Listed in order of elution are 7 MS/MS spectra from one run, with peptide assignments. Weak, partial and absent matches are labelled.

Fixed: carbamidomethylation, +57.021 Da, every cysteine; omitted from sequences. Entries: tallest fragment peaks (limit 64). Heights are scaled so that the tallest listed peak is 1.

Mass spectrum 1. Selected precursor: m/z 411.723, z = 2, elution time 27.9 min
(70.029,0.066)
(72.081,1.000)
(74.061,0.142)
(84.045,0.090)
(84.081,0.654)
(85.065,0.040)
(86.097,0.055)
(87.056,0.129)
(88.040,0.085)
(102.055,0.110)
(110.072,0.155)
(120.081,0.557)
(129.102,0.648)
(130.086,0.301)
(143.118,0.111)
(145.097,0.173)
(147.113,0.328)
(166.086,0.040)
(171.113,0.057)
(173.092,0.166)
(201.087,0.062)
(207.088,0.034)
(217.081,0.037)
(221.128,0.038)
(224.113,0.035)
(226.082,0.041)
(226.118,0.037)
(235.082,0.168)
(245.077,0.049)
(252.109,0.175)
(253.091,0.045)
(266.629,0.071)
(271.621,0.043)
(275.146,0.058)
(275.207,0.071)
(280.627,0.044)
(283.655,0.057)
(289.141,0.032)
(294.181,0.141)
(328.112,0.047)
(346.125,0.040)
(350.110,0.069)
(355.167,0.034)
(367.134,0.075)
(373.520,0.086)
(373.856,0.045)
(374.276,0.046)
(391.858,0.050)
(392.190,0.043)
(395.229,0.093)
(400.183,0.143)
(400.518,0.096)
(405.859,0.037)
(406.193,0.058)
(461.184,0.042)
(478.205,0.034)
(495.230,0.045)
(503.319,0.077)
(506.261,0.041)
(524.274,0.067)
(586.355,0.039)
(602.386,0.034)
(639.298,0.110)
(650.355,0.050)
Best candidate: TAAAM[Oxidation]TLK
ID confidence: 0.90
Order not fixed by the main ion series: T1-A2, A3-L7
Fragment matches: a1 74.061, imm(K-NH3) 84.081, imm(L/I) 86.097, y1-H2O 129.102, y1-NH3 130.086, a2 145.097, y1 147.113, b2 173.092, b3-H2O 226.118, y6-CH4SO 586.355, y6 650.355
Further peaks fit a co-eluting peptide: NHDKVDETFK/3 at m/z 411.54, with b2 252.109, y2 294.181, b3 367.134, y3 395.229, b4 495.230, y4 524.274, y5 639.298

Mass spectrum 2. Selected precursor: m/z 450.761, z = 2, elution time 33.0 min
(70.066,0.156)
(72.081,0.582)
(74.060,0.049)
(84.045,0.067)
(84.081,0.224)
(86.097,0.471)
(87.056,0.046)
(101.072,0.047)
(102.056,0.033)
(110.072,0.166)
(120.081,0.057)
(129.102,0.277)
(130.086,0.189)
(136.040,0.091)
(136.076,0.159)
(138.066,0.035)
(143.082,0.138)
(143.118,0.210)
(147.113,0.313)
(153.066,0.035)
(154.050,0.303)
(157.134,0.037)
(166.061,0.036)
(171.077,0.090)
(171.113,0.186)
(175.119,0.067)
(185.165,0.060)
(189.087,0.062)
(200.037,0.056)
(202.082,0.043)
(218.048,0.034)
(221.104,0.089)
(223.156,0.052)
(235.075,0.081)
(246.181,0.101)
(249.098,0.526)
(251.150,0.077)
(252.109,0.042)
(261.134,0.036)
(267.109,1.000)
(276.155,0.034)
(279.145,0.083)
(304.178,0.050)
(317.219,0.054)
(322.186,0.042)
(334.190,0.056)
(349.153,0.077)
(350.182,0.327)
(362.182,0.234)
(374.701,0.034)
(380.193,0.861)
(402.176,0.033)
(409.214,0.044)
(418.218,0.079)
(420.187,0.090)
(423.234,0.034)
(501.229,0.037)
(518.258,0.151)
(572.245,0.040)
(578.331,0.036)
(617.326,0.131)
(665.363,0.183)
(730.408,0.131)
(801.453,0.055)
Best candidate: VALVNQEK
ID confidence: 0.99
Order not fixed by the main ion series: N5-Q6
Fragment matches: imm(V) 72.081, imm(E-H2O) 84.045, imm(K-NH3) 84.081, imm(L/I) 86.097, imm(N) 87.056, imm(Q) 101.072, imm(E) 102.056, y1-H2O 129.102, y1-NH3 130.086, a2 143.118, y1 147.113, b2 171.113, y2 276.155, y4-NH3 501.229, y4 518.258, y5 617.326, y6 730.408, y7 801.453

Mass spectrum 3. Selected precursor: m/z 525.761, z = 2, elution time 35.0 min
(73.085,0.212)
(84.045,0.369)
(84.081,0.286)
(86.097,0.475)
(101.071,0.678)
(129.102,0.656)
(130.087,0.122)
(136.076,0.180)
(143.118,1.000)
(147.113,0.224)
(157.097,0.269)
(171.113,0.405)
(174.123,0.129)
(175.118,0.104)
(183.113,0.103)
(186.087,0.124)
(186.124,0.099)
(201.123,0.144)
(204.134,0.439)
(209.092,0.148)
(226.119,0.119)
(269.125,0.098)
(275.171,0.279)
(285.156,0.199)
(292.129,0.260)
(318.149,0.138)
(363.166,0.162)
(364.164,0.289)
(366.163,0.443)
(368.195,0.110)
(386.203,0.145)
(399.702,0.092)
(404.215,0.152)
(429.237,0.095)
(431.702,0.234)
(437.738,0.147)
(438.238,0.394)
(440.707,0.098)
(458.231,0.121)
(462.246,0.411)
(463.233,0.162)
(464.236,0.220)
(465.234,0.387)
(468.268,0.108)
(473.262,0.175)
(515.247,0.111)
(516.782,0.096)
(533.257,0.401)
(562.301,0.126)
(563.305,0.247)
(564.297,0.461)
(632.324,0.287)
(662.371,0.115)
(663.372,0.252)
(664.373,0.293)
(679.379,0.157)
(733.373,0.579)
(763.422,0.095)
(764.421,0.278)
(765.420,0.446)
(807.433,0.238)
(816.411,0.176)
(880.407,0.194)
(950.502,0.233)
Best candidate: GLM[Oxidation]TVEEAGK
ID confidence: 0.99
Order not fixed by the main ion series: G1-L2
Fragment matches: imm(E-H2O) 84.045, imm(K-NH3) 84.081, imm(L/I) 86.097, y1-H2O 129.102, y1-NH3 130.087, a2 143.118, y1 147.113, b2 171.113, y2-H2O 186.124, y2 204.134, y3 275.171, b3 318.149, y4-H2O 386.203, y4 404.215, y8-H2O(2+) 431.702, y8(2+) 440.707, y5-H2O 515.247, y5 533.257, y6 632.324, y7 733.373, y8-CH4SO 816.411, y8 880.407

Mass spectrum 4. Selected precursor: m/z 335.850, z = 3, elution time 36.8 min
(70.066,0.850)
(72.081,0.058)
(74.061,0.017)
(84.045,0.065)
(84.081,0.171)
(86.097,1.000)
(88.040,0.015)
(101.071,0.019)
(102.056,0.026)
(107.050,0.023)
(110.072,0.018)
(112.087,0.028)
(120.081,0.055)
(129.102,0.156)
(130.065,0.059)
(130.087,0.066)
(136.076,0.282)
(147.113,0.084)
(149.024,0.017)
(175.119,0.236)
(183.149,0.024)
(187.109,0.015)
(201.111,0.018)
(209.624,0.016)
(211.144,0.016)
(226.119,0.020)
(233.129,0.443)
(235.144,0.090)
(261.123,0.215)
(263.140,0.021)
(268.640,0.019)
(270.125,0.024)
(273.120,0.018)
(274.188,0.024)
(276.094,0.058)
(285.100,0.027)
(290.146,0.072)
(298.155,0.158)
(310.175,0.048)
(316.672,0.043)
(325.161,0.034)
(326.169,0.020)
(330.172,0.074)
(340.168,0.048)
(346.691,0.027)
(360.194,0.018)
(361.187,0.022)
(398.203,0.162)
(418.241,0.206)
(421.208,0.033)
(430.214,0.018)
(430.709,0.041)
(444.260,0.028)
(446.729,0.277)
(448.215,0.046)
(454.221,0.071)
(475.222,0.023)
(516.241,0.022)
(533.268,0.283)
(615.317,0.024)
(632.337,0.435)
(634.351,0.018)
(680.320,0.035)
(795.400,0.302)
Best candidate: LPYVDKDR
ID confidence: 0.99
Order not fixed by the main ion series: none
Fragment matches: imm(P) 70.066, imm(V) 72.081, imm(K-NH3) 84.081, imm(L/I) 86.097, imm(D) 88.040, imm(R-NH3) 112.087, imm(Y) 136.076, y1 175.119, a2 183.149, y3-NH3(2+) 201.111, y3(2+) 209.624, b2 211.144, int PY-CO 233.129, int YV-CO 235.144, int PY 261.123, int YV 263.140, y2-NH3 273.120, y2 290.146, y7(3+) 298.155, y5(2+) 316.672, parent-NH3(3+) 330.172, int PYV 360.194, y6(2+) 398.203, y3 418.241, y7(2+) 446.729, int PYVD 475.222, y4-NH3 516.241, y4 533.268, y5 632.337, y6 795.400

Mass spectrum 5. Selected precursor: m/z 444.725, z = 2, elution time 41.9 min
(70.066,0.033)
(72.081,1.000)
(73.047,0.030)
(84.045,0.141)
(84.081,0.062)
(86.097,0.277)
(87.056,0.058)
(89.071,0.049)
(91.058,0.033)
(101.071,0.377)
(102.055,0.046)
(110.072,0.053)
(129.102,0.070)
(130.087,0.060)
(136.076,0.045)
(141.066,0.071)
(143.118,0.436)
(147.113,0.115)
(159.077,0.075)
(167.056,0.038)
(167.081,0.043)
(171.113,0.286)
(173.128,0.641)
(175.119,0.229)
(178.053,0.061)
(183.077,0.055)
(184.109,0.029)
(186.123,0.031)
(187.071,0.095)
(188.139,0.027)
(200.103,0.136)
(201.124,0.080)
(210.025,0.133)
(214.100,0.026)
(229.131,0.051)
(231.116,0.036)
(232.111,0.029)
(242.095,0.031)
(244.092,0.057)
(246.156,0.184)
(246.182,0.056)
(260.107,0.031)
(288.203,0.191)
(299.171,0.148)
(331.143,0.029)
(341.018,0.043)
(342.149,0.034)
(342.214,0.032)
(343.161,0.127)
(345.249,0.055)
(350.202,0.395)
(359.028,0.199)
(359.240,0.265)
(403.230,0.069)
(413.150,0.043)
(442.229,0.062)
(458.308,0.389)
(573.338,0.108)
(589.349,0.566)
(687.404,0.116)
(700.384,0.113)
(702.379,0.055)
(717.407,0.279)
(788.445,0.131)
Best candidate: ADEGIDLR
ID confidence: 0.90
Order not fixed by the main ion series: A1-D2, G4-I5
Fragment matches: imm(E-H2O) 84.045, imm(L/I) 86.097, imm(E) 102.055, a2 159.077, y1 175.119, b2 187.071, y2 288.203, y3 403.230, y5 573.338, y6 702.379
Further peaks fit a co-eluting peptide: VAQMVIAR/2 at m/z 444.26, with b2 171.113, y2 246.156, b3 299.171, y3 359.240, y4 458.308, y5 589.349, y6 717.407, y7 788.445

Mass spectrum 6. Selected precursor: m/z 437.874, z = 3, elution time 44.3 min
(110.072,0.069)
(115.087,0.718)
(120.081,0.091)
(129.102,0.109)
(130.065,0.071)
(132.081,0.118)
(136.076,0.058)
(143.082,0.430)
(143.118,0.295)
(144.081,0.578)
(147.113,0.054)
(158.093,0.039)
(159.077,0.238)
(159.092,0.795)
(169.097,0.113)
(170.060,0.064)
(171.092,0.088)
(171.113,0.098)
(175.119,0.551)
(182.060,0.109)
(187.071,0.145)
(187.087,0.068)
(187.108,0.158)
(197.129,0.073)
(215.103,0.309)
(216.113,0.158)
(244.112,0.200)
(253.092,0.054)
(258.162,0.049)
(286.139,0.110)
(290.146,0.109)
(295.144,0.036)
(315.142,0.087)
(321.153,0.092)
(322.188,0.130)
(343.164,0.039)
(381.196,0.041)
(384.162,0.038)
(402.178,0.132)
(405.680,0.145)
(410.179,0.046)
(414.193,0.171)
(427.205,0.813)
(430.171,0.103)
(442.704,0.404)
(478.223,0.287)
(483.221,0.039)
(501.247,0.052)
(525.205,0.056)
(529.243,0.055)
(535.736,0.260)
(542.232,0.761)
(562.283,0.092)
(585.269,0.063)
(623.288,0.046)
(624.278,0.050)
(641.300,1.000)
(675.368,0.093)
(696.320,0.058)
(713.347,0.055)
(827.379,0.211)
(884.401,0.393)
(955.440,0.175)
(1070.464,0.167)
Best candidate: AAVDAGWVDHDR
ID confidence: 0.99
Order not fixed by the main ion series: none
Fragment matches: imm(H) 110.072, a2 115.087, b2 143.082, int AV-CO 143.118, y1-NH3 158.093, int DA-CO 159.077, imm(W) 159.092, int AV 171.113, y1 175.119, int DA 187.071, int VD-CO 187.108, int VD 215.103, int DH 253.092, int AVD 286.139, y2 290.146, y5(2+) 321.153, int VDAG 343.164, y6-NH3(2+) 405.680, y3-NH3 410.179, y6(2+) 414.193, y3 427.205, int DAGW 430.171, y7(2+) 442.704, y8(2+) 478.223, y4-NH3 525.205, y9(2+) 535.736, y4 542.232, y10(2+) 585.269, y5-H2O 623.288, y5-NH3 624.278, y5 641.300, y6 827.379, y7 884.401, y8 955.440, y9 1070.464

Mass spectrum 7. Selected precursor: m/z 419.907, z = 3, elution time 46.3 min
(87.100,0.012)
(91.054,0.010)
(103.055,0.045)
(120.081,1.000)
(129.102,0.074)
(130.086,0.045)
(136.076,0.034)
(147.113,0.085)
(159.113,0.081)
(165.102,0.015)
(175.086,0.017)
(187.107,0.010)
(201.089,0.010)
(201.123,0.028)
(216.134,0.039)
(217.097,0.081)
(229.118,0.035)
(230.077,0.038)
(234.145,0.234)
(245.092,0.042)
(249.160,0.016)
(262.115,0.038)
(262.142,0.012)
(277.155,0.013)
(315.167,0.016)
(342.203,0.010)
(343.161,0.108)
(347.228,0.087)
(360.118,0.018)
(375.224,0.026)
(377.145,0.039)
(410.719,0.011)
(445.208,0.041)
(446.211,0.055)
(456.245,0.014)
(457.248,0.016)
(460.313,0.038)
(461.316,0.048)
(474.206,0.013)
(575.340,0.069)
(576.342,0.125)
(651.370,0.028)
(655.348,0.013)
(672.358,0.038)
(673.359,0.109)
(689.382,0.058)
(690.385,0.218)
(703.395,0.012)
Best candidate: IAELQAELDKK
ID confidence: 0.60
Runners-up: VADGVLIAVDASK, probability 0.20
More than one sequence is compatible with the scan.
Fragment matches (first sequence): y1-H2O 129.102, y1-NH3 130.086, y1 147.113, y3-NH3(2+) 187.107, y6 703.395
Further peaks fit a co-eluting peptide: FNDLISK/2 at m/z 418.73, with y2 234.145, y3 347.228, b3 377.145, y4 460.313, y5 575.340, y6 689.382

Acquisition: Sampled organism(s): Segatella baroniae B14. Protein extraction, SDS-PAGE, in-gel tryptic digest, STAGE tips; nano-LC (C18, 110 min gradient) on Q Exactive HF-X, label-free quantification with MaxQuant. Sample conditions: strain: B14; material: cells; medium: M2-B. Proteins were proteolysed with trypsin. Precursors were fragmented using HCD.